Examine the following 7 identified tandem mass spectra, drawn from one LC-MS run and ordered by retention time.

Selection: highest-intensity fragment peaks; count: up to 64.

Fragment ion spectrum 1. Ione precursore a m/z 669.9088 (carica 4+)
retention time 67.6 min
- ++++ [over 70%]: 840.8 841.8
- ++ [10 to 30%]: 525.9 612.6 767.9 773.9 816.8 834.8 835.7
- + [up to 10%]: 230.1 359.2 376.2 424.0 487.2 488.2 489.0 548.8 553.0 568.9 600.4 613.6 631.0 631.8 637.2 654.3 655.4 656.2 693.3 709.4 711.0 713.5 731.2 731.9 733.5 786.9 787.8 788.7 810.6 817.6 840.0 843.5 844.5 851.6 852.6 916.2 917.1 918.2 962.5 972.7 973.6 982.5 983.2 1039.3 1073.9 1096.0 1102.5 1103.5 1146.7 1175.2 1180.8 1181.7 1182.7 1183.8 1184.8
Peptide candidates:
1. [TMT6plex]-EQIIEMELK[TMT6plex]EEIK[TMT6plex]K[TMT6plex]: 99%
Elemental formula: C109[13C]16H214N22[15N]4O34S | Monoisotopic mass: 2675.5955 Da | Share of listed intensity explained: 22% | Backbone bonds with an ion: 10 of 13 | Taxon: Mus musculus
Fragment assignments: 376.2: y1, 487.2: b2, 488.2: y4^2, 525.9: y7^3, 600.4: b3, 612.6: y9^3, 713.5: b4, 733.5: y2, 773.9: y13^3, 851.6: b10^2, 916.2: b11^2, 918.2: y9^2, 982.5: y10^2, 1039.3: y11^2, 1102.5: b7, 1103.5: b7 iso1

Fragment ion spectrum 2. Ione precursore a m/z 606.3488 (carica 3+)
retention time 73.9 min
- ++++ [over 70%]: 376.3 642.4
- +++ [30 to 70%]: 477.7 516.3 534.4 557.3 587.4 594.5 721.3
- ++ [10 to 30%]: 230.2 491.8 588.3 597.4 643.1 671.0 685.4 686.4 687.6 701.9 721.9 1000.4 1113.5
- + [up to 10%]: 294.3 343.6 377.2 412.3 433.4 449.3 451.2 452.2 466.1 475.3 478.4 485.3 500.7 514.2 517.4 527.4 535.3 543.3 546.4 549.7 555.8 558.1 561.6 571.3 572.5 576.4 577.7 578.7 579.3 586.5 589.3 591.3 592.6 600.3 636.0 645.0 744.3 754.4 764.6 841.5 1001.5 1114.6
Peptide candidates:
1. [TMT6plex]-LGGEVSC[Nethylmaleimide]LVAGTK[TMT6plex]: 99%
Elemental formula: C74[13C]8H139N17[15N]2O24S | Monoisotopic mass: 1816.0170 Da | Share of listed intensity explained: 65% | Backbone bonds with an ion: 7 of 12 | Taxon: Mus musculus
Fragment assignments: 376.3: y1, 377.2: y1 iso1, 477.7: y2, 491.8: b7-H2O^2, 500.7: b7^2, 516.3: y3-H2O, 534.4: y3, 535.3: y3 iso1, 557.3: b8^2, 586.5: b4, 587.4: y4-H2O, 588.3: y4-H2O iso1, 642.4: b10^2, 671.0: b11^2, 685.4: b5, 686.4: y5-H2O, 687.6: y5-NH3, 721.3: b12^2, 754.4: b6-H2O, 1000.4: b7, 1001.5: b7 iso1, 1113.5: b8, 1114.6: b8 iso1

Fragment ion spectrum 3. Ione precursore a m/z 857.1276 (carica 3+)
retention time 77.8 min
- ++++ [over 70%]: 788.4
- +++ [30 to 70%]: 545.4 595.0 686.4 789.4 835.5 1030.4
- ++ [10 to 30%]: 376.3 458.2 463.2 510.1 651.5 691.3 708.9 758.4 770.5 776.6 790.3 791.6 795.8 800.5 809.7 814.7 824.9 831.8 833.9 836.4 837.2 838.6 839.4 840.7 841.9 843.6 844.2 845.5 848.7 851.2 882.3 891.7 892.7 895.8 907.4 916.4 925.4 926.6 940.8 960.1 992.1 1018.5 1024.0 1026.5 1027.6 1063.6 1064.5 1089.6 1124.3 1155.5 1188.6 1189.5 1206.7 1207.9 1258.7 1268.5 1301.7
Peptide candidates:
1. [TMT6plex]-QTETSLEAVLLETHPC[Nethylmaleimide]SK[TMT6plex]: 99%
Elemental formula: C106[13C]8H187N25[15N]2O37S | Monoisotopic mass: 2568.3511 Da | Share of listed intensity explained: 40% | Backbone bonds with an ion: 10 of 17 | Taxon: Mus musculus
Fragment assignments: 376.3: y1, 463.2: y2 or y5^2, 545.4: b8^2, 595.0: b9^2, 651.5: b10^2, 691.3: y3, 776.6: y11^2, 788.4: y4, 789.4: y4 iso1, 851.2: p-H2O^3, 891.7: b14^2, 907.4: y5-H2O, 925.4: y5, 1018.5: b7, 1026.5: y6, 1027.6: y6 iso1, 1155.5: y7, 1188.6: b9, 1189.5: b9 iso1, 1268.5: y8, 1301.7: b10

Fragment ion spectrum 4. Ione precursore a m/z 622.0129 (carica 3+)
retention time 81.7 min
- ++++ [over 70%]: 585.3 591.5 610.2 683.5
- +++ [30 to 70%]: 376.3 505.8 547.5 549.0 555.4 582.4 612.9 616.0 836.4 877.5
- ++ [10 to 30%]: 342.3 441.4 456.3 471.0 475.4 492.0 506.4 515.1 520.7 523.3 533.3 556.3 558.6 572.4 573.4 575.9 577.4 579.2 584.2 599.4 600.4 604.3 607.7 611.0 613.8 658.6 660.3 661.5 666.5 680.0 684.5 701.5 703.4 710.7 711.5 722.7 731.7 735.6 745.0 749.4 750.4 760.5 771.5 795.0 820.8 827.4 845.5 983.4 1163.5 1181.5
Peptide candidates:
1. [TMT6plex]-ILVQPTFSDTWATR: 99%
Elemental formula: C83[13C]4H135N20[15N]O24 | Monoisotopic mass: 1863.0093 Da | Share of listed intensity explained: 34% | Backbone bonds with an ion: 9 of 13 | Taxon: Mus musculus
Fragment assignments: 456.3: b2, 505.8: b7-H2O^2, 515.1: b7^2, 533.3: y4, 555.4: b3, 558.6: b8^2, 591.5: y10^2, 666.5: b10^2 or b4-NH3, 683.5: b4, 684.5: b4 iso1, 749.4: y6, 795.0: b12^2, 836.4: y7, 845.5: b13^2, 983.4: y8, 1181.5: y10

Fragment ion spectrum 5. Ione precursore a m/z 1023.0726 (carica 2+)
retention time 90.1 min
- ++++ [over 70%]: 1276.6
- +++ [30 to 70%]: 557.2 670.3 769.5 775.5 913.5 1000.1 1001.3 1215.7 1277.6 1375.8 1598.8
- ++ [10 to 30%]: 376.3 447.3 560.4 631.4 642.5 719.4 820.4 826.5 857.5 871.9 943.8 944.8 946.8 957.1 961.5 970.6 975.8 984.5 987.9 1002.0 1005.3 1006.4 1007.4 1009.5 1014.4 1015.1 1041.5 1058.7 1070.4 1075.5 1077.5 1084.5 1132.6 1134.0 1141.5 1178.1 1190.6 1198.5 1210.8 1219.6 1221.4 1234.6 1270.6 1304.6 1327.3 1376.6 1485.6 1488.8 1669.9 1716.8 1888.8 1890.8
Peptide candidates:
1. [TMT6plex]-VC[Nethylmaleimide]IVGSGNWGSAIAK[TMT6plex]: 99%
Elemental formula: C86[13C]8H151N21[15N]2O25S | Monoisotopic mass: 2044.1181 Da | Share of listed intensity explained: 52% | Backbone bonds with an ion: 13 of 14 | Taxon: Mus musculus
Fragment assignments: 376.3: y1, 447.3: y2, 557.2: b2, 560.4: y3, 631.4: y4, 642.5: a3, 670.3: b3, 769.5: b4, 775.5: y6, 826.5: b5, 913.5: b6, 961.5: y7, 970.6: b7, 1075.5: y8, 1084.5: b8, 1132.6: y9, 1219.6: y10, 1270.6: b9, 1276.6: y11, 1277.6: y11 iso1, 1375.8: y12, 1376.6: y12 iso1, 1485.6: b12, 1488.8: y13, 1598.8: b13, 1669.9: b14, 1716.8: y14

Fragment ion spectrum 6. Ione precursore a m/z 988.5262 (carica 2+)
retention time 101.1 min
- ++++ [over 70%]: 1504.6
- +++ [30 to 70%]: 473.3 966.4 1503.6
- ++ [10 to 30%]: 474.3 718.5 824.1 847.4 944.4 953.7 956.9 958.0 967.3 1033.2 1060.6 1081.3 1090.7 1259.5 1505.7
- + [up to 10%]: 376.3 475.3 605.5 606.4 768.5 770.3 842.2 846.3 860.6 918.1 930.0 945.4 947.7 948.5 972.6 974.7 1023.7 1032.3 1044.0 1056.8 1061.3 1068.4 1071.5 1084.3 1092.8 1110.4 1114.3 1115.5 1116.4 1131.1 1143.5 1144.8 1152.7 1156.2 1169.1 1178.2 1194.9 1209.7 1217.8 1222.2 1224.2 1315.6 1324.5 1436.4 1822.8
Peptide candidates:
1. [TMT6plex]-DLFIQWC[Nethylmaleimide]QDPK[TMT6plex]: 99%
Elemental formula: C86[13C]8H140N18[15N]2O24S | Monoisotopic mass: 1975.0279 Da | Share of listed intensity explained: 23% | Backbone bonds with an ion: 6 of 10 | Taxon: Mus musculus
Fragment assignments: 376.3: y1, 473.3: y2, 474.3: y2 iso1, 605.5: b3, 718.5: b4, 846.3: b5, 944.4: y5, 945.4: y5 iso1, 1032.3: b6, 1503.6: b9

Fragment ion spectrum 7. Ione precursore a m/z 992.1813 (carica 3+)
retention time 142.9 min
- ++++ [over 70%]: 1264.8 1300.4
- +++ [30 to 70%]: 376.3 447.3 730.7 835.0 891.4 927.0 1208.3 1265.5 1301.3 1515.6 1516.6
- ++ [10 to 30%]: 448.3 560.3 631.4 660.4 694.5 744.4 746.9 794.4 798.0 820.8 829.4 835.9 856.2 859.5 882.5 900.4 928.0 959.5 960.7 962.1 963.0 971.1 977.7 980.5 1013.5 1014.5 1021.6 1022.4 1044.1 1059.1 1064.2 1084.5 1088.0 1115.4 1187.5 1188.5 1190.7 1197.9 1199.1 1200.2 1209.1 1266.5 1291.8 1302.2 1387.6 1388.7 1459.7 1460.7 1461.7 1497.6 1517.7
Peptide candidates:
1. [TMT6plex]-TEAEEGLC[Nethylmaleimide]LSQPSMDGILDAIAK[TMT6plex]: 99%
Elemental formula: C122[13C]8H214N28[15N]2O44S2 | Monoisotopic mass: 2973.5081 Da | Share of listed intensity explained: 50% | Backbone bonds with an ion: 10 of 22 | Taxon: Mus musculus
Fragment assignments: 376.3: y1, 447.3: y2, 448.3: y2 iso1, 560.3: y3, 631.4: y4, 660.4: b4, 730.7: y12^2, 794.4: y13^2, 798.0: b12-H2O^2, 859.5: y6, 959.5: b7, 960.7: b7 iso1, 1187.5: b8, 1188.5: b8 iso1, 1199.1: b20-H2O^2, 1208.3: b20^2, 1264.8: b21^2, 1300.4: b22^2 or b9, 1387.6: b10, 1388.7: b10 iso1, 1459.7: y12, 1460.7: y12 iso1, 1515.6: b11, 1516.6: b11 iso1

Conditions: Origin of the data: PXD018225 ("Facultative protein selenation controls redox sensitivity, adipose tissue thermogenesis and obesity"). Species: Mus musculus. Protease used: trypsin. Spectra from LTQ Orbitrap Velos, fragmentation method CID. MS2 resolution: low (0.5 m/z tolerance).